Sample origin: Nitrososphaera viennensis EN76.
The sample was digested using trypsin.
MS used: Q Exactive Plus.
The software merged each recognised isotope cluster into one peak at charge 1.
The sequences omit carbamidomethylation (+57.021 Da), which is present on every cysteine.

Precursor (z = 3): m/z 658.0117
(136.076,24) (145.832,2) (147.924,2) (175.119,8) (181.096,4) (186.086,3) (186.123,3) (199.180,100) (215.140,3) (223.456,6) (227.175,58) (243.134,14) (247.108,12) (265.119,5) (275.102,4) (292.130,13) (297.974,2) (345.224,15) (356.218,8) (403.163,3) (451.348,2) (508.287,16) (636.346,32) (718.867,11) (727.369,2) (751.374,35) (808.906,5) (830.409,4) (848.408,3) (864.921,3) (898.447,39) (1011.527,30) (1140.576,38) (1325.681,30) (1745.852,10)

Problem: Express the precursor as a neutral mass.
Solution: 1971.013 Da [(m/z − 1.00728) × 3].

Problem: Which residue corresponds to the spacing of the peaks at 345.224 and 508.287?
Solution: The step is 163.063; tyrosine (Y) has residue mass 163.063 and matches it.

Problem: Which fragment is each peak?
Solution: 175.119 y1 | 345.224 y3 | 508.287 y4 | 636.346 y5 | 751.374 y6 | 898.447 y7 | 1011.527 y8 | 1140.576 y9 | 1325.681 y11 | 727.369 y12++ | 808.906 y13++ | 1745.852 y14 | 227.175 b2 | 356.218 b3 | 718.867 y12-NH3++ | 864.921 y14-NH3++ | 199.180 a2 | 186.086 int(QG) | 186.123 int(GK) | 215.140 int(LE-CO) | 243.134 int(LE) | 292.130 int(YQ) | 136.076 imm Y

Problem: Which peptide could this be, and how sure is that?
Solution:
#1 LLEYQGKELFDQYGIR - 0.99

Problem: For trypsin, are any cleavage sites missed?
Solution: The count is 1, after K7.

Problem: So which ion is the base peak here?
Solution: m/z 199.180 represents a2, namely the first 2 residues (LL), charge 1+, minus CO.